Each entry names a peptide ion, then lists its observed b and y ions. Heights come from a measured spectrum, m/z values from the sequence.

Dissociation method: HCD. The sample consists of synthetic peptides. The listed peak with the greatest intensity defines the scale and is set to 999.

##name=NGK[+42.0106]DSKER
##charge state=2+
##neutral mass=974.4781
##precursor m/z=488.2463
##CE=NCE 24
m/z	height	assignment
172.0717	30	b2
175.1190	270	y1
304.1616	140	y2
342.1772	549	b3
402.7141	290	y6++
431.2249	999	y7++
432.2565	40	y3
457.2041	140	b4
519.2885	350	y4
634.3155	929	y5
801.3737	130	b7
804.4210	70	y6
861.4424	40	y7
$$$$

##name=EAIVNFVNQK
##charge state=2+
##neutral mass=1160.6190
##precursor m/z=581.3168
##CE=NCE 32
m/z	height	assignment
147.1128	70	y1
201.0870	999	b2
275.1714	140	y2
314.1711	360	b3
375.2007	10	y6++
389.2143	699	y3
413.2395	30	b4
424.7349	20	y7++
481.2769	10	y8++
488.2827	380	y4
635.3511	420	y5
674.3508	20	b6
749.3940	949	y6
848.4625	639	y7
961.5466	130	y8
1032.5836	10	y9
$$$$

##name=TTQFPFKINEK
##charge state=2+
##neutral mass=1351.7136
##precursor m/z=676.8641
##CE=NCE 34
m/z	height	assignment
147.1128	130	y1
203.1026	100	b2
331.1612	130	b3
390.1983	140	y3
438.2529	140	y7++
478.2296	50	b4
503.2824	190	y4
511.7871	70	y8++
626.3402	30	y10++
631.3774	150	y5
778.4457	110	y6
875.4985	999	y7
963.5298	30	b8
1022.5670	320	y8
1077.5728	20	b9
1150.6255	60	y9
$$$$

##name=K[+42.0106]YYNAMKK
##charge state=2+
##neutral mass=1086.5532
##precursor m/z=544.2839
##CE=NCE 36
m/z	height	assignment
147.1128	330	y1
275.2078	450	y2
334.1761	340	b2
406.2483	220	y3
477.2854	230	y4
497.2395	130	b3
591.3283	280	y5
611.2824	60	b4
682.3195	210	b5
754.3916	999	y6
813.3600	10	b6
917.4550	549	y7
$$$$

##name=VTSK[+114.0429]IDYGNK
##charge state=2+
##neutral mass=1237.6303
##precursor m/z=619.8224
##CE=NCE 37
m/z	height	assignment
147.1128	210	y1
201.1234	250	b2
261.1557	220	y2
318.1772	350	y3
476.2484	100	y7++
481.2405	919	y4
519.7643	70	y8++
530.2933	40	b4
570.2882	50	y9++
596.2675	769	y5
709.3515	999	y6
951.4894	220	y7
1038.5215	539	y8
1139.5691	200	y9
$$$$

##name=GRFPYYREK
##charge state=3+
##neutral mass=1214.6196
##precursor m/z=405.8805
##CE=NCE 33
m/z	height	assignment
147.1128	30	y1
214.1299	350	b2
276.1554	20	y2
298.1635	20	y4++
361.1983	999	b3
428.2216	40	y6++
432.2565	110	y3
458.2510	20	b4
470.7430	70	b7++
535.2643	20	b8++
595.3198	440	y4
621.3143	80	b5
758.3832	150	y5
784.3777	10	b6
855.4359	20	y6
$$$$

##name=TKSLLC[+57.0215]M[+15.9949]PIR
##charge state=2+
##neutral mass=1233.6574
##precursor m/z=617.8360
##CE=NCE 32
m/z	height	assignment
175.1190	214	y1
230.1499	714	b2
288.2030	29	y2
317.1819	228	b3
385.2558	171	y3
403.2066	14	y6++
430.2660	100	b4
532.2912	86	y4
543.3501	57	b5
567.3121	214	y9++
692.3218	385	y5
703.3807	14	b6
805.4059	342	y6
918.4899	257	y7
1005.5220	999	y8
$$$$